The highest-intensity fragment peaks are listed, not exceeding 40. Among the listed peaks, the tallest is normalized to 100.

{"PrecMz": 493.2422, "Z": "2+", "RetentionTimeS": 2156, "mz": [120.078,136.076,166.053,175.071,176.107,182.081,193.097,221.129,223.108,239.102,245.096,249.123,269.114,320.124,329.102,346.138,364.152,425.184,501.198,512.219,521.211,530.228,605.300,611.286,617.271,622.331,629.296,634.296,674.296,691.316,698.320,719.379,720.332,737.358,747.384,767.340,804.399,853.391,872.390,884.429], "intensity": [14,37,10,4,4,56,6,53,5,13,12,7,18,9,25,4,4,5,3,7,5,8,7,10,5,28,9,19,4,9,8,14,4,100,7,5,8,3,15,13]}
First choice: LPDHNGLGY
Posterior probability: 99%
Elemental formula: C44H64N12O14
Precursor mass error: +3.4 ppm
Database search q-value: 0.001
Taxon: Homo sapiens
Observed mass: 984.470 Da
Stretches of unproven order: P2-G6
Marked peaks:
182.081 → y1
239.102 → y2
872.390 → y8
634.296 → b6
747.384 → b7
804.399 → b8
617.271 → b6-NH3
719.379 → a7
521.211 → PDHNG internal
136.076 → imm. Y

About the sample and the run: Material from Homo sapiens was analysed. The sample: strain: C1R.B*35:01; material: B-lymphoblastoid cells; genotype: transfected with HLA-B*35:01; treatment: uninfected; extract: HLA class I peptides immunopurified with W6/32 antibody; fraction: pool 3. The samples were not digested with a protease. Instrument of acquisition: Q Exactive.